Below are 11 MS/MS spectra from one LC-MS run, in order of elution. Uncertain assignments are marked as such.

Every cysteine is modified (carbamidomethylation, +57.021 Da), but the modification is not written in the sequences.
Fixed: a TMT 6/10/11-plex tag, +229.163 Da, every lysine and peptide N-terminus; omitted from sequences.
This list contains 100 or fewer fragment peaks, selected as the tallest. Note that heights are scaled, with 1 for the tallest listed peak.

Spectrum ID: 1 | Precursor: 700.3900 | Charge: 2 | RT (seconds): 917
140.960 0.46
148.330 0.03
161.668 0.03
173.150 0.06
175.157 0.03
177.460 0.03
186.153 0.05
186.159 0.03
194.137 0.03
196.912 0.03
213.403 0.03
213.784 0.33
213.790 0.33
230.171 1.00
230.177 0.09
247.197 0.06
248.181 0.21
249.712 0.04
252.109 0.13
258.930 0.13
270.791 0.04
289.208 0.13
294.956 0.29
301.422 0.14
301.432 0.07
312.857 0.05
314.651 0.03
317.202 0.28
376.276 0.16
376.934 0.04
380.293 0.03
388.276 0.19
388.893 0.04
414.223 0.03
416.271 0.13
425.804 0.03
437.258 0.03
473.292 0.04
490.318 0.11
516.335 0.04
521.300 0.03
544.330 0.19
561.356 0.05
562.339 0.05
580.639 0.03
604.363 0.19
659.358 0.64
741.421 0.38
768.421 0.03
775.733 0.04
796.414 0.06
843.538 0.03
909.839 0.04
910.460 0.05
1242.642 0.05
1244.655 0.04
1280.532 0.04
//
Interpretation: SVQN[Deamidated]HNNK - 0.99
Elemental formula: C53[13C]8H100N16[15N]2O19; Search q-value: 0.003; Observed mass: 1398.765 Da
Fragment matches: 376.276: y1, 490.318: y2, 604.363: y3, 741.421: y4, 317.202: b1, 416.271: b2, 544.330: b3, 659.358: b4, 796.414: b5, 910.460: b6, 473.292: y2-NH3, 289.208: a1, 388.276: a2, 516.335: a3, 768.421: a5, 230.171: whole tag

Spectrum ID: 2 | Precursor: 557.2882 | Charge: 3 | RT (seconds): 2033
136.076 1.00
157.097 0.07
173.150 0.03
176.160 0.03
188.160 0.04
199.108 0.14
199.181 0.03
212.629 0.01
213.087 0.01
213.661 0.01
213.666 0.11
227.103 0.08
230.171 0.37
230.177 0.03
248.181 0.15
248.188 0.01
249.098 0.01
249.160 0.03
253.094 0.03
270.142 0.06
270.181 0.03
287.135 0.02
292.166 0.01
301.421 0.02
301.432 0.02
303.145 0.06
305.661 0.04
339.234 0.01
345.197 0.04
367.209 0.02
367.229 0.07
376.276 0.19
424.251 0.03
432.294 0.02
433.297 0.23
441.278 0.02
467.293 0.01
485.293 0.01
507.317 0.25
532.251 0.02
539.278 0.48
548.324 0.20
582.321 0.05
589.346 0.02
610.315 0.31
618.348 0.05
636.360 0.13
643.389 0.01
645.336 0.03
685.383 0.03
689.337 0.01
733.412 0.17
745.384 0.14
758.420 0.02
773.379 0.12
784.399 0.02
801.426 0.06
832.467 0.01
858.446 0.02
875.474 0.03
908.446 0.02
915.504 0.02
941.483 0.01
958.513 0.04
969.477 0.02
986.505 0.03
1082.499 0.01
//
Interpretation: HGDAYYPEMK with an M+1 precursor - 0.99
Elemental formula: C70[13C]8H115N15[15N]2O21S; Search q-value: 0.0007; Protein match: Serine/threonine-protein kinase PAK 5 (Pak5, Q8C015); Observed mass: 1668.843 Da (M+1 peak)
Fragment matches: 376.276: y1, 507.317: y2, 636.360: y3, 733.412: y4, 367.209: y4++, 367.229: b1, 424.251: b2, 212.629: b2++, 539.278: b3, 270.142: b3++, 610.315: b4, 305.661: b4++, 773.379: b5, 618.348: y3-H2O, 339.234: a1, 582.321: a4, 745.384: a5, 199.108: int PE-CO, 227.103: int PE, 136.076: imm Y, 230.171: whole tag

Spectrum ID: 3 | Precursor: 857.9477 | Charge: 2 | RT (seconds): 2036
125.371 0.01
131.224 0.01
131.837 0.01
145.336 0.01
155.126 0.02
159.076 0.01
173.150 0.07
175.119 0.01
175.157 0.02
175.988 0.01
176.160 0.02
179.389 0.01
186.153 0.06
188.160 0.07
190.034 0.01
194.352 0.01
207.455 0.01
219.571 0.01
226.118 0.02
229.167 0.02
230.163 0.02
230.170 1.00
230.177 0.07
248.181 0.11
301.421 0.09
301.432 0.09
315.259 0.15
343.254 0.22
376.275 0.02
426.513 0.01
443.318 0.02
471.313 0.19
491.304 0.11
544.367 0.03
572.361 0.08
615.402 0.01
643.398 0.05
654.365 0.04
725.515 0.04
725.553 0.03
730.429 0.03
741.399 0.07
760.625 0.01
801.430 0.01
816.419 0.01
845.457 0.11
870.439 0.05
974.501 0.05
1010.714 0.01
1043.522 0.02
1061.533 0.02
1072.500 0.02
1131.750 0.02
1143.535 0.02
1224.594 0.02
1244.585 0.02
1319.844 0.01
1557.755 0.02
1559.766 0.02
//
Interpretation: LQTASDESYKD - 0.99
Elemental formula: C68[13C]8H121N15[15N]2O27; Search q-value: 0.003; Protein match: Spectrin alpha chain, non-erythrocytic 1 (Sptan1, P16546); Observed mass: 1713.881 Da
Fragment matches: 491.304: y2, 654.365: y3, 741.399: y4, 870.439: y5, 1072.500: y7, 1143.535: y8, 1244.585: y9, 343.254: b1, 471.313: b2, 572.361: b3, 643.398: b4, 730.429: b5, 845.457: b6, 974.501: b7, 1061.533: b8, 1224.594: b9, 1043.522: b8-H2O, 315.259: a1, 443.318: a2, 544.367: a3, 615.402: a4, 230.170: whole tag

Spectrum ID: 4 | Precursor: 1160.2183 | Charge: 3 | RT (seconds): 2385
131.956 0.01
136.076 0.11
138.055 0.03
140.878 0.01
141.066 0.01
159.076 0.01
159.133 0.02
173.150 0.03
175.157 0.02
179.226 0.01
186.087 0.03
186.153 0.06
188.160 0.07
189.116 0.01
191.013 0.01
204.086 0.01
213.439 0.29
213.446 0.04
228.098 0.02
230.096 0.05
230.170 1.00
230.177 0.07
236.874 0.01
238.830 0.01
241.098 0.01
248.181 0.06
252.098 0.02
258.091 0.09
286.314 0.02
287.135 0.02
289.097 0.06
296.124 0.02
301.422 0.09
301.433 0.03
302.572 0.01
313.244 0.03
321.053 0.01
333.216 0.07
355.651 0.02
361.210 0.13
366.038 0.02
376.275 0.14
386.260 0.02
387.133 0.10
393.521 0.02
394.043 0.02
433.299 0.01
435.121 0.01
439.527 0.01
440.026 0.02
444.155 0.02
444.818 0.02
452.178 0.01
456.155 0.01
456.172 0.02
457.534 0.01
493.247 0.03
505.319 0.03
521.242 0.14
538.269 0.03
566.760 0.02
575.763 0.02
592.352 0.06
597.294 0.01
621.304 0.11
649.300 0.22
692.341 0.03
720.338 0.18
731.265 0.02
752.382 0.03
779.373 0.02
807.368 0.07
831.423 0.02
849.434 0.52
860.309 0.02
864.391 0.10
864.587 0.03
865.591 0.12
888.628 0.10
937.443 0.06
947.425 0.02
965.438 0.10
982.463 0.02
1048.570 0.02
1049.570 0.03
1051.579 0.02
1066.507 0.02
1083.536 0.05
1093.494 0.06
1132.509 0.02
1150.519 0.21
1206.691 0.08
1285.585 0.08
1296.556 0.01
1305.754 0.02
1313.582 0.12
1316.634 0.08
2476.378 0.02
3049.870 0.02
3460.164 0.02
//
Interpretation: MCQASGTQGYPCEGTGEEVKPCSEK with an M+1 precursor - 0.99
Elemental formula: C135[13C]12H236N35[15N]3O50S4; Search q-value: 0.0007; Protein match: Adhesion G protein-coupled receptor B2 (Adgrb2, Q8CGM1); Observed mass: 3477.633 Da (M+1 peak)
Fragment matches: 376.275: y1, 505.319: y2, 592.352: y3, 752.382: y4, 849.434: y5, 1206.691: y6, 1305.754: y7, 361.210: b1, 521.242: b2, 649.300: b3, 720.338: b4, 807.368: b5, 864.391: b6, 965.438: b7, 1093.494: b8, 1150.519: b9, 1313.582: b10, 831.423: y5-H2O, 947.425: b7-H2O, 1132.509: b9-H2O, 1296.556: b10-NH3, 333.216: a1, 493.247: a2, 621.304: a3, 692.341: a4, 779.373: a5, 937.443: a7, 1285.585: a10, 141.066: int AS-H2O, 159.076: int AS, 186.087: int QG, 230.096: int PC-CO, 258.091: int PC, 287.135: int QAS, 289.097: int CQ, 387.133: int PCE, 444.155: int PCEG, 136.076: imm Y, 230.170: whole tag

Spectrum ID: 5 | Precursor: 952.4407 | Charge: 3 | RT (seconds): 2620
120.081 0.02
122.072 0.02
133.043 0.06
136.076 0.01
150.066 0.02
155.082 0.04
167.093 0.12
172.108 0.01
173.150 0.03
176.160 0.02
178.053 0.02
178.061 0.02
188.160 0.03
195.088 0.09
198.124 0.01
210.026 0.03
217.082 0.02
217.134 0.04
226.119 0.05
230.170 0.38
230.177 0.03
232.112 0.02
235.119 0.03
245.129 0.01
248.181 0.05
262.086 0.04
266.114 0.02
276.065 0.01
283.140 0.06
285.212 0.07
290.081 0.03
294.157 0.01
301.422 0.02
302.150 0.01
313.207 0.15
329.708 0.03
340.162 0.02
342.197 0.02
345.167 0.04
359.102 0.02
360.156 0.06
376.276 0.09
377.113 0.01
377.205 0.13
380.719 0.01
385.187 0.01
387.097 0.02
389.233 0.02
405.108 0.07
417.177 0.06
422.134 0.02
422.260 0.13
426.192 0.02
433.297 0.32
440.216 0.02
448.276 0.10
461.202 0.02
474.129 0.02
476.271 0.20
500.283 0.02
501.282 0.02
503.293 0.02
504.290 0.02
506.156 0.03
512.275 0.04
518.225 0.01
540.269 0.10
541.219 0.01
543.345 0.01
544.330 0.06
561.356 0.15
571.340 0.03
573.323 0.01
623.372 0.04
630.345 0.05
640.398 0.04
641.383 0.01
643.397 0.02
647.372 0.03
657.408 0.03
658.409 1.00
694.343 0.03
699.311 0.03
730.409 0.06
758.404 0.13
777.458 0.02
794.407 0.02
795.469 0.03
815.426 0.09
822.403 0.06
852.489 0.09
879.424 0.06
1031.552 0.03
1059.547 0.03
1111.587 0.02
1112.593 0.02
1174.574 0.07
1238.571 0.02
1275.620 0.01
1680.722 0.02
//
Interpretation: M[Oxidation]YPGQGPFDTCEDCVGHPQGK with an M+1 precursor - 0.99
Elemental formula: C116[13C]8H186N30[15N]2O39S3; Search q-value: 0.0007; Protein match: Disks large-associated protein 3 (Dlgap3, Q6PFD5); Observed mass: 2854.300 Da (M+1 peak)
Fragment matches: 376.276: y1, 433.297: y2, 561.356: y3, 658.409: y4, 329.708: y4++, 795.469: y5, 852.489: y6, 1111.587: y8, 377.205: b1, 540.269: b2, 694.343: b4, 822.403: b5, 879.424: b6, 1238.571: b9, 543.345: y3-H2O, 544.330: y3-NH3, 640.398: y4-H2O, 641.383: y4-NH3, 476.271: b2-CH4SO, 573.323: b3-CH4SO, 630.345: b4-CH4SO, 758.404: b5-CH4SO, 815.426: b6-CH4SO, 1059.547: b8-CH4SO, 1174.574: b9-CH4SO, 1275.620: b10-CH4SO, 512.275: a2, 794.407: a5, 155.082: int PG, 167.093: int GH-CO, 195.088: int GH, 198.124: int PQ-CO, 217.082: int DT, 217.134: int PF-CO, 226.119: int PQ, 235.119: int HP, 245.129: int PF, 262.086: int TC, 276.065: int DC, 283.140: int PGQ, 290.081: int CE, 294.157: int VGH, 302.150: int GPF, 340.162: int PGQG, 359.102: int DTC-H2O, 360.156: int PFD, 377.113: int DTC, 387.097: int CED-H2O, 405.108: int CED, 417.177: int GPFD, 461.202: int PFDT, 506.156: int DTCE, 120.081: imm F, 133.043: imm C(cam), 136.076: imm Y, 230.170: whole tag, 1112.593: y8 13C

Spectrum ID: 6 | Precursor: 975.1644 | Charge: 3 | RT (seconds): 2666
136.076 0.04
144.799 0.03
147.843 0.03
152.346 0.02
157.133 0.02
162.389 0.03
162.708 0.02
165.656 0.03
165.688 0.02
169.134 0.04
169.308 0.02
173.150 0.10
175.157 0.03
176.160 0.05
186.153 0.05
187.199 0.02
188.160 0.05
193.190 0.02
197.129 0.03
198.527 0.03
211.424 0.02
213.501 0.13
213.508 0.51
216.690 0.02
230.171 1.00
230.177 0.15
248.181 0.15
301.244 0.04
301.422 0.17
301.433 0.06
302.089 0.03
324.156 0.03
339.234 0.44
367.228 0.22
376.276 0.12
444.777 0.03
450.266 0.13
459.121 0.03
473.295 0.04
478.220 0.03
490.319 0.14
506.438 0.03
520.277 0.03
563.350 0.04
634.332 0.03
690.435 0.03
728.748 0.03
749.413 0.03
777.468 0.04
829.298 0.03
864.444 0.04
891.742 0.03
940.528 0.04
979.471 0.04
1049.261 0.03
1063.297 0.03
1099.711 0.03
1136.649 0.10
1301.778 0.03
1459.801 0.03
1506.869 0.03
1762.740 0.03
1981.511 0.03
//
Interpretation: HM[Oxidation]LGEDDYTRPPEPVYSTVNK with an M+1 precursor - 0.85
Elemental formula: C123[13C]8H202N30[15N]2O41S; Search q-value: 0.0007; Protein match: Disks large homolog 2 (Dlg2, Q91XM9); Observed mass: 2922.471 Da (M+1 peak)
Fragment matches: 376.276: y1, 490.319: y2, 690.435: y4, 777.468: y5, 940.528: y6, 1136.649: y8, 1459.801: y11, 367.228: b1, 473.295: y2-NH3, 450.266: b2-CH4SO, 563.350: b3-CH4SO, 749.413: b5-CH4SO, 864.444: b6-CH4SO, 979.471: b7-CH4SO, 339.234: a1, 324.156: int PPE, 520.277: int PPEPV, 136.076: imm Y, 230.171: whole tag

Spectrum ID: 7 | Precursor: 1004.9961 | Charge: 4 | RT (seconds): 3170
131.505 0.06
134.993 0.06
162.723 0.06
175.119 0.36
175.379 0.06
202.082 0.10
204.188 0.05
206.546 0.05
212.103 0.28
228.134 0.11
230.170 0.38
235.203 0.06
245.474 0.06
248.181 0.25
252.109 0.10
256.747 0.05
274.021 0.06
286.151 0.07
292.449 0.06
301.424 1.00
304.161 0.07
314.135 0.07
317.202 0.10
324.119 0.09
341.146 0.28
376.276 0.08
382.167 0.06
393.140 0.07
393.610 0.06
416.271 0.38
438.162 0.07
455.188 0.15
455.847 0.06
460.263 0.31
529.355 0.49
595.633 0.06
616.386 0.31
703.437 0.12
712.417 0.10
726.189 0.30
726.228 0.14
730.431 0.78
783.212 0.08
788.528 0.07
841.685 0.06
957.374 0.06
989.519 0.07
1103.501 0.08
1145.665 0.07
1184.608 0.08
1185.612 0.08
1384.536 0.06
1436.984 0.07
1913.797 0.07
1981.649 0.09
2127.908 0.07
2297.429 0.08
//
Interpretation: SVISNPNENLINSNPVHNSDSANTEQAYLSDRER with an M+3 precursor - 0.80
Observed mass: 4015.955 Da (M+3 peak)
Fragment matches: 175.119: y1, 304.161: y2, 460.263: y3, 317.202: b1, 416.271: b2, 529.355: b3, 616.386: b4, 730.431: b5, 1184.608: b9, 286.151: y2-H2O, 712.417: b5-H2O, 341.146: int PNE, 455.188: int NPNE, 230.170: whole tag, 1185.612: b9 13C

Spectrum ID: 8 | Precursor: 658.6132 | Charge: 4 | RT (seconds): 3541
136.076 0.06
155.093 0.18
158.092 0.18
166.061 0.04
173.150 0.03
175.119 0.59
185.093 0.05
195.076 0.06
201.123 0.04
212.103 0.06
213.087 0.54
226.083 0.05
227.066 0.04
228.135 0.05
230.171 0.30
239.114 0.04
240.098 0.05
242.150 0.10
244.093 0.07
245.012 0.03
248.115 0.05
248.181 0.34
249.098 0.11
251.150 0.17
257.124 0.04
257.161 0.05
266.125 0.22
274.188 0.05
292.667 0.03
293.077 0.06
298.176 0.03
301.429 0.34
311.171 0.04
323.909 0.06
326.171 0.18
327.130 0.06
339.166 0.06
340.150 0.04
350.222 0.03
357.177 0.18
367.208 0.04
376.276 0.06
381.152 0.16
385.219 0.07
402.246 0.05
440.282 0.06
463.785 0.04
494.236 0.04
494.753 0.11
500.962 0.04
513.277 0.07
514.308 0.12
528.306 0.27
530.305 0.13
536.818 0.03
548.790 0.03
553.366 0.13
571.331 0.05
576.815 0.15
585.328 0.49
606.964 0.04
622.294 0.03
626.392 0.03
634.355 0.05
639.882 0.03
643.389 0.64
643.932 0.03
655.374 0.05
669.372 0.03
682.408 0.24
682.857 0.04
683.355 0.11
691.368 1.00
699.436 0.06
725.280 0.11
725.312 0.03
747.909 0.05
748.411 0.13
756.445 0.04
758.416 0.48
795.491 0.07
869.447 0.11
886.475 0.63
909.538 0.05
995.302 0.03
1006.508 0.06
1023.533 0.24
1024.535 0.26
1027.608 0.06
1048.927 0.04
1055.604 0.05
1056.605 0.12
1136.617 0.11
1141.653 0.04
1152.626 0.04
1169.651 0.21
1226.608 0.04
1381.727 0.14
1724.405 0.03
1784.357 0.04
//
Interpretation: ARLELNENPDILHQDIQQVR with an M+1 precursor - 0.99
Elemental formula: C110[13C]4H189N34[15N]O36; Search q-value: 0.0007; Protein match: Clavesin-1 (Clvs1, Q9D4C9); Observed mass: 2630.424 Da (M+1 peak)
Fragment matches: 175.119: y1, 274.188: y2, 402.246: y3, 530.305: y4, 643.389: y5, 758.416: y6, 886.475: y7, 1023.533: y8, 1136.617: y9, 699.436: b4, 350.222: b4++, 463.785: b6++, 1055.604: b7, 528.306: b7++, 1169.651: b8, 585.328: b8++, 1381.727: b10, 691.368: b10++, 747.909: b11++, 158.092: y1-NH3, 257.161: y2-NH3, 385.219: y3-NH3, 513.277: y4-NH3, 869.447: y7-NH3, 1006.508: y8-NH3, 440.282: b2-NH3, 553.366: b3-NH3, 682.408: b4-NH3, 795.491: b5-NH3, 909.538: b6-NH3, 1152.626: b8-NH3, 576.815: b8-NH3++, 1027.608: a7, 1141.653: a8, 185.093: int PD-CO, 212.103: int NP, 213.087: int PD, 226.083: int NE-H2O, 228.135: int LN, 242.150: int IQ, 244.093: int NE, 251.150: int LH, 257.124: int QQ, 266.125: int HQ, 326.171: int PDI, 327.130: int NPD, 339.166: int ELN-H2O, 357.177: int ELN, 381.152: int HQD, 494.236: int LHQD, 230.171: whole tag, 748.411: b11++ 13C, 1024.535: y8 13C, 1056.605: b7 13C

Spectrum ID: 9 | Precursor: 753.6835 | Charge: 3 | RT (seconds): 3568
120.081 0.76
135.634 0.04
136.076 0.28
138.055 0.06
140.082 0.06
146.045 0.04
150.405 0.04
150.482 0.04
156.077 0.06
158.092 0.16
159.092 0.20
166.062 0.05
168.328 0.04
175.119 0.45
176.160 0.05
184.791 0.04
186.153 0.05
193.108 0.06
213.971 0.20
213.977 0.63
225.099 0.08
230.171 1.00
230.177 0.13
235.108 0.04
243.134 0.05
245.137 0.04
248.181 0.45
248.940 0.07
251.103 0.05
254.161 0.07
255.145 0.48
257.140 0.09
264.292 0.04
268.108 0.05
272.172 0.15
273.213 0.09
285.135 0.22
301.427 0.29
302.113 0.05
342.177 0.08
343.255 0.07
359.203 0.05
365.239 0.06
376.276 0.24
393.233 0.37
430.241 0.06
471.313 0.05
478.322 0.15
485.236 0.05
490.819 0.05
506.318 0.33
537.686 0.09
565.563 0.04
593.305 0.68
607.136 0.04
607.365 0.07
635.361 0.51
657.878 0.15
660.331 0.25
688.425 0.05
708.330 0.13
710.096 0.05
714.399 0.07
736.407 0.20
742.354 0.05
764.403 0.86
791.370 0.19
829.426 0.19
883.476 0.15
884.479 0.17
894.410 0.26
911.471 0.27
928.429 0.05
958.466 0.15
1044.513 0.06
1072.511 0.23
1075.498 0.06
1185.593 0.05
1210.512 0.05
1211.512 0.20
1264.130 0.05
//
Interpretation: YIEEFHSNDWDYASPR with an M+1 precursor - 0.95
Elemental formula: C100[13C]4H141N24[15N]O32; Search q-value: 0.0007; Protein match: Microtubule cross-linking factor 1 (Mtcl1, Q3UHU5); Observed mass: 2258.029 Da (M+1 peak)
Fragment matches: 175.119: y1, 272.172: y2, 359.203: y3, 430.241: y4, 593.305: y5, 708.330: y6, 894.410: y7, 1210.512: y10, 393.233: b1, 506.318: b2, 635.361: b3, 764.403: b4, 911.471: b5, 158.092: y1-NH3, 254.161: y2-H2O, 255.145: y2-NH3, 342.177: y3-NH3, 365.239: a1, 478.322: a2, 607.365: a3, 736.407: a4, 883.476: a5, 225.099: int HS, 235.108: int YA, 243.134: int IE, 257.140: int FH-CO, 285.135: int FH, 302.113: int DW, 120.081: imm F, 136.076: imm Y, 159.092: imm W, 230.171: whole tag, 884.479: a5 13C, 1211.512: y10 13C

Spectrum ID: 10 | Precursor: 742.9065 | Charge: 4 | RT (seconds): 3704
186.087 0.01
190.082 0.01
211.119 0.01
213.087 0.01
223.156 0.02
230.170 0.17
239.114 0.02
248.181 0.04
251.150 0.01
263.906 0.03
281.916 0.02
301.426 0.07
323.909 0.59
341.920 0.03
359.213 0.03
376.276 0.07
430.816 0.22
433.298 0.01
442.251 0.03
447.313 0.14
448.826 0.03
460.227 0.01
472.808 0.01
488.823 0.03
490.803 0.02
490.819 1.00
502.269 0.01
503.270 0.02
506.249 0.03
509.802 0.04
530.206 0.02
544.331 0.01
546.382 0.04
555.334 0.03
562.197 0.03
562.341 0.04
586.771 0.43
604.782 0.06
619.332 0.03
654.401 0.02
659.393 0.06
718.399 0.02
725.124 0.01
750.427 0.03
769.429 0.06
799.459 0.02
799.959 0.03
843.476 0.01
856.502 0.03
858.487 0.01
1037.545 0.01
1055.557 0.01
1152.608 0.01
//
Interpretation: EM[Oxidation]LVDGQ[Deamidated]THLVLIREEAGAPDAK with an M+1 precursor - 0.45; alternatively EM[Oxidation]LVDGQTHLVLIREEAGAPDAK with an M+2 precursor - 0.45
The 1 Da shift has two readings: isotope or deamidation.
Protein match: Arf-GAP with GTPase, ANK repeat and PH domain-containing protein 2 (Agap2, Q3UHD9); Observed mass: 2967.597 Da (M+1 peak)
Fragment matches for the leading candidate: 376.276: y1, 447.313: y2, 562.341: y3, 659.393: y4, 858.487: y7, 799.459: y13++, 359.213: b1, 506.249: b2, 619.332: b3, 718.399: b4, 1055.557: b16++, 544.331: y3-H2O, 442.251: b2-CH4SO, 555.334: b3-CH4SO, 654.401: b4-CH4SO, 769.429: b5-CH4SO, 230.170: whole tag, 799.959: y13++ 13C

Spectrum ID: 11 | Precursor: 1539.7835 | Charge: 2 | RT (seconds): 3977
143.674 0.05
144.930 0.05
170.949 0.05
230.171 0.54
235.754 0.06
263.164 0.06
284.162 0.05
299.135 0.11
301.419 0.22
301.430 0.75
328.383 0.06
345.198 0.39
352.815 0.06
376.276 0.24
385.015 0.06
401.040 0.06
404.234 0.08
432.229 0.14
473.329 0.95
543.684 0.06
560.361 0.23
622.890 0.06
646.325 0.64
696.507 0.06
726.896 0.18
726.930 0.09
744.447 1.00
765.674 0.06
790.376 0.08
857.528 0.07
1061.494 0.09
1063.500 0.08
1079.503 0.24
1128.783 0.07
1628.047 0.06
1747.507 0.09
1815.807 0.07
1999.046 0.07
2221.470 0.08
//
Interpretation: DSVDSGSTTPNSPVSESALCIPSSPK with an M+1 precursor - 0.90
Elemental formula: C123[13C]8H215N31[15N]2O49S; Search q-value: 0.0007; Protein match: Metabotropic glutamate receptor 5 (Grm5, Q3UVX5); Observed mass: 3077.552 Da (M+1 peak)
Fragment matches: 376.276: y1, 473.329: y2, 560.361: y3, 744.447: y5, 857.528: y6, 1999.046: y17, 345.198: b1, 432.229: b2, 646.325: b4, 790.376: b6, 1079.503: b9, 1061.494: b9-H2O, 404.234: a2, 284.162: int SPV, 299.135: int PNS, 230.171: whole tag

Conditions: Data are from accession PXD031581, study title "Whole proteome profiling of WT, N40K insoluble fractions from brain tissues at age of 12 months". Material from Mus musculus was analysed. Hippocampus extracted with RIPA; insoluble pellet in 8 M urea/2% SDS, in-gel digestion, TMT labeling, basic pH RP-HPLC into 80 fractions, 2.5 h C18 nanoLC gradient, Q Exactive HF data-dependent MS/MS. Sample details: run type: fraction series; material: hippocampus; time: 12 months of age; extract: RIPA-insoluble fraction (8 M urea, 2% SDS); tmt mix: wild type and N40K transgenic; fraction: 35. Cleaved with trypsin. Acquired on Q Exactive HF with HCD.